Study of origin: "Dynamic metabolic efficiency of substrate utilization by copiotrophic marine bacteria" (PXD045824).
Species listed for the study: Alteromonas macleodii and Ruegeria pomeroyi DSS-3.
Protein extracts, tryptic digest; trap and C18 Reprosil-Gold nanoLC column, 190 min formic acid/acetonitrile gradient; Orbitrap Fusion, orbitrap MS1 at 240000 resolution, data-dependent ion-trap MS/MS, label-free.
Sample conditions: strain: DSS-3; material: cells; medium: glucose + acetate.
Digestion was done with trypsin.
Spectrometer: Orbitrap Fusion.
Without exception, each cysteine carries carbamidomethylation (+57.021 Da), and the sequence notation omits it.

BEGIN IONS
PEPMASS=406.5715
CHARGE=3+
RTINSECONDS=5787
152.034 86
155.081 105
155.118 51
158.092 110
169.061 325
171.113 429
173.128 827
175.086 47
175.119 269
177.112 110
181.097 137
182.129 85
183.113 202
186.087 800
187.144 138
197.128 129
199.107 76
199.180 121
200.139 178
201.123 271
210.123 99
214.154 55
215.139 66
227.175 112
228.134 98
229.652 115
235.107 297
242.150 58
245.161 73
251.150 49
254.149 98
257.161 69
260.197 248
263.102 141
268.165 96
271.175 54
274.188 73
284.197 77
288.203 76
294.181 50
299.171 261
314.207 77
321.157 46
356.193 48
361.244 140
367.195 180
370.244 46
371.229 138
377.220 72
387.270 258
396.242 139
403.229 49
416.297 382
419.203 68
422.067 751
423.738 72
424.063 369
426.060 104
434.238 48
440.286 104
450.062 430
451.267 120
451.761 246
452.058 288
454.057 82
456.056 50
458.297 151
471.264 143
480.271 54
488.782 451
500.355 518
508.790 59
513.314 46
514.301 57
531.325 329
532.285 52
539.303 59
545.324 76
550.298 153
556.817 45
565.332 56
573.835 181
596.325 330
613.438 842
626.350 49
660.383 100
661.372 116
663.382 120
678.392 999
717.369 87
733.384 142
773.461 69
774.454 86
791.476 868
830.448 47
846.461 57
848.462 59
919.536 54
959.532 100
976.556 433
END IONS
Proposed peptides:
* AGIGQLFDRLK - 99%
Mods: none
Mass error: -0.1 ppm
Protein: aspartate transaminase (SPO2144, Q5LRI4)
Organism: Ruegeria pomeroyi
Assignments: y2 at 260.197, y3 at 416.297, y4 at 531.325, y5 at 678.392, y6 at 791.476, y6^2+ at 396.242, y7 at 919.536, y8 at 976.556, y8^2+ at 488.782, y9^2+ at 545.324, y10^2+ at 573.835, b3 at 242.150, b4 at 299.171, y3-NH3^2+ at 200.139, y4-H2O at 513.314, y4-NH3 at 514.301, y4-H2O^2+ at 257.161, y5-H2O at 660.383, y5-NH3 at 661.372, y6-H2O at 773.461, y6-NH3 at 774.454, y7-H2O^2+ at 451.267, y7-NH3^2+ at 451.761, y8-NH3 at 959.532, y8-NH3^2+ at 480.271, a3 at 214.154, a4 at 271.175, int. GIG at 228.134, int. GIGQ at 356.193, int. FDR at 419.203, int. LFDR at 532.285